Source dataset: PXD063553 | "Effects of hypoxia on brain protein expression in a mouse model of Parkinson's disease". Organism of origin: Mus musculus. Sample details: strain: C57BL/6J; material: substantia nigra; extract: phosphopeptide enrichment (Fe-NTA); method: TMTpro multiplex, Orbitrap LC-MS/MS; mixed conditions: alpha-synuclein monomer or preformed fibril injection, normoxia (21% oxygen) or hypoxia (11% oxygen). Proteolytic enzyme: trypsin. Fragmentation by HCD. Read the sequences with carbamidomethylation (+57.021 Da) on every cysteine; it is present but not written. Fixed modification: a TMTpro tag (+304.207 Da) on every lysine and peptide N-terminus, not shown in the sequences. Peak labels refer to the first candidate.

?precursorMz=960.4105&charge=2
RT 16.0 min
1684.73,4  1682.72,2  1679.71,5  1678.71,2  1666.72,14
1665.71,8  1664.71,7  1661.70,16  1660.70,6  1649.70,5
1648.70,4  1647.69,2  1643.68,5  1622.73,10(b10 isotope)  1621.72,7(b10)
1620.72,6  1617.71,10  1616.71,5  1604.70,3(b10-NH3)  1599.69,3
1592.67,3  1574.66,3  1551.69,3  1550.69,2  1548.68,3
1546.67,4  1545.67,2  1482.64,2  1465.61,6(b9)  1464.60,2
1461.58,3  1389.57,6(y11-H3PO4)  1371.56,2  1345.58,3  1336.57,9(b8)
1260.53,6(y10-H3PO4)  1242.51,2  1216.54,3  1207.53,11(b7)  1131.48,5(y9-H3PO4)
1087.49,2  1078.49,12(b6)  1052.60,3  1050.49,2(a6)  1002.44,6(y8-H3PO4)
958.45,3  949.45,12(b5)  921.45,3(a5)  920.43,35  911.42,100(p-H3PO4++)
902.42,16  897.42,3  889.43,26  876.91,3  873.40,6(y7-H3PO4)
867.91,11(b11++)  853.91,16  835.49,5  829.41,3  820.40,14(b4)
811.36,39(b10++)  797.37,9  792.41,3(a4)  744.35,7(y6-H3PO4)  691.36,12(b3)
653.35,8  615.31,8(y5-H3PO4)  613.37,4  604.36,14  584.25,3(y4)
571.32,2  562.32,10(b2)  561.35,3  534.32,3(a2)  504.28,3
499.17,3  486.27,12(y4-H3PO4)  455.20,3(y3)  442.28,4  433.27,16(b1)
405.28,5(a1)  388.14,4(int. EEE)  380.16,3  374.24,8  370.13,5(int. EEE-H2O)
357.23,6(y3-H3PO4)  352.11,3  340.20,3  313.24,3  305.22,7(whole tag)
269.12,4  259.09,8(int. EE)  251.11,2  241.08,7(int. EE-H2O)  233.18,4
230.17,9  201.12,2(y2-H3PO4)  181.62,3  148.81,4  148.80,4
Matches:
1) QEEEEEEEERLS[Phospho] [almost certain, 99%]
Mods: phosphorylation on S12 | Elemental formula: C68[13C]7H120N17[15N]2O37P | Intensity explained: 52% | Backbone bonds with an ion: 11 of 11 | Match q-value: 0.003 | Source protein: Chromogranin-A (Chga, P26339) | Residues: 339-350 | Precursor neutral mass: 1918.806 Da | Termini: one end was not made by the enzyme